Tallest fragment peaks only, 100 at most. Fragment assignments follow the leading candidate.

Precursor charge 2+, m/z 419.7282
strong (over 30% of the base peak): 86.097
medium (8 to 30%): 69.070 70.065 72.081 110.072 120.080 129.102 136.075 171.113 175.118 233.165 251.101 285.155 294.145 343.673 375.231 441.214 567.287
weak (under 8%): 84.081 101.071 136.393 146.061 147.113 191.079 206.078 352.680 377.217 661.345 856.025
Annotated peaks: 147.113 y1+; 294.145 y2+; 441.214 y3+; 171.113 b2+; 129.102 y1-H2O+; 377.217 y3-CH4SO+; 285.155 internal-GVQ; 72.081 imm V; 84.081 imm K-NH3; 86.097 imm L/I; 101.071 imm Q; 120.080 imm F
ID: IGVQFM(ox)K
Chance of being right: 95%
Molecular formula: C38H63N9O10S; Intensity explained: 56%; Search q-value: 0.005; Protein's organism: Streptococcus pneumoniae

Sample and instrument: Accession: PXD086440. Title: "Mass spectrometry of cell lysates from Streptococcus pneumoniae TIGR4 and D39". Organisms in this study: Streptococcus pneumoniae TIGR4 and Streptococcus pneumoniae D39. Sample details: strain: D39; genotype: wild type; material: cell lysate; extract: size-exclusion fractions 4-5, >10 kDa, SDS-PAGE band. Proteins were proteolysed with trypsin. Instrument | Q Exactive HF.